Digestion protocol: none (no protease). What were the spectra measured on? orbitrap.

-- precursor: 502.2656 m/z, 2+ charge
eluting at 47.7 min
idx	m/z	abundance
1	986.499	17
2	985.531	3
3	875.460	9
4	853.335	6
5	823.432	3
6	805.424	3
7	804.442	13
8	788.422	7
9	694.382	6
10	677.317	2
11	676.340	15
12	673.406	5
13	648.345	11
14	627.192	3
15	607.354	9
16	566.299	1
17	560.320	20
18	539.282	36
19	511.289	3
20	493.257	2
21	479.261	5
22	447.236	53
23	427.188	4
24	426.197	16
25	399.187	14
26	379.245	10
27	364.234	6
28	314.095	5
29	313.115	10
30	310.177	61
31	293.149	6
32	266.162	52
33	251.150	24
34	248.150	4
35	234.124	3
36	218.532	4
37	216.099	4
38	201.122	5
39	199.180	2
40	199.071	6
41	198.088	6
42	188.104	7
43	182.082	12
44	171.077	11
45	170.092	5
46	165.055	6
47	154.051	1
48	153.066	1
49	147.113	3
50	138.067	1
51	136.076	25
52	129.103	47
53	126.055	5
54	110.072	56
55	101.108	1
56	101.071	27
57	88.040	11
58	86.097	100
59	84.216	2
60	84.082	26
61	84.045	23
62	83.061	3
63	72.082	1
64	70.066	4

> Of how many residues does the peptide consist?
Length: 8 residues.

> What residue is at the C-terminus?
Residue: tyrosine (Y).

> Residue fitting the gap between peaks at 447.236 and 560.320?
The step is 113.084; leucine or isoleucine (L/I) has residue mass 113.084 and matches it.

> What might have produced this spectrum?
- QSDLLHKY (99%)

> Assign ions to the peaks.
- 84.045: Imm-Q-17
- 84.082: Imm-K-17
- 86.097: Imm-L/I
- 88.040: Imm-D
- 101.071: a1
- 101.108: Imm-K
- 110.072: Imm-H
- 136.076: Imm-Y
- 182.082: y1
- 188.104: a2
- 198.088: b2-18
- 199.071: b2-17
- 216.099: b2
- 251.150: int. LH
- 266.162: int. HK
- 293.149: y2-17
- 310.177: y2
- 313.115: b3-18
- 314.095: b3-17
- 364.234: int. LLH
- 379.245: int. LHK
- 426.197: b4-18
- 447.236: y3
- 479.261: int. DLLH
- 493.257: precursor-18(2+)
- 539.282: b5-18
- 560.320: y4
- 673.406: y5
- 676.340: b6-18
- 804.442: b7-18
- 805.424: b7-17
- 875.460: y7

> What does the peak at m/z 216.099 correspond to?
At m/z 216.099 the ion is b2, which denotes the first 2 residues (QS), charge 1+.

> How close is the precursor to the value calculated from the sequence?
That is an error of +3.2 ppm, since the calculated m/z is 502.2640.

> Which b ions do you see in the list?
b2.